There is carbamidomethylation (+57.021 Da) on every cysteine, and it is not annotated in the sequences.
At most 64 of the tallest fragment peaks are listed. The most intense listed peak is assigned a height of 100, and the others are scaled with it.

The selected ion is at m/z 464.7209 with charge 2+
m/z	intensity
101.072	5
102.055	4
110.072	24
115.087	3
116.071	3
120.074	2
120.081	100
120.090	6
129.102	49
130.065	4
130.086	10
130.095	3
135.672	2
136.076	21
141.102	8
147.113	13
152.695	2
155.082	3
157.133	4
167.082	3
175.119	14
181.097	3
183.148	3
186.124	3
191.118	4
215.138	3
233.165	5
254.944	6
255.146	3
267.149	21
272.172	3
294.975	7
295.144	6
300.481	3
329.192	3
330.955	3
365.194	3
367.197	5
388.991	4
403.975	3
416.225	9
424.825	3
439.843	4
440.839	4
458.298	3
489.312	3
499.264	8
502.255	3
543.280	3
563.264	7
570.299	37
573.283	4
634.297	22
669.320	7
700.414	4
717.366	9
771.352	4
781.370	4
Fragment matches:
- y1 +R, 175.119
- y2 +P, 272.172
- y3 +G, 329.192
- y4 +S, 416.225
- y5 +M[+15.9949], 563.264
- y6 +A, 634.297
- y7 +F, 781.370
- b2 +FF, 295.144
- y2-NH3, 255.146
- y5-CH4SO, 499.264
- y6-CH4SO, 570.299
- y7-CH4SO, 717.366
- a2, 267.149
- F immonium, 120.081
Top hit: FFAM[+15.9949]SGPR
Conf.: 99%
Also possible: none found
Modified residues: oxidation on M4; Chemical formula: C42H61N11O11S; Theoretical neutral mass: 927.4273 Da; Intensity explained: 48%; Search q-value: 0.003; Organism: Homo sapiens; Order not shown by the fragments: none

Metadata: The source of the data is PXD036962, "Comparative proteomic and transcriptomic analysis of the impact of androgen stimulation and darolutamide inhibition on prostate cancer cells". Taxonomy: Homo sapiens. Recorded for this sample: strain: VCaP; material: prostate cancer cell line. Enzyme: trypsin. Instrument = Q Exactive Plus; fragmentation = HCD.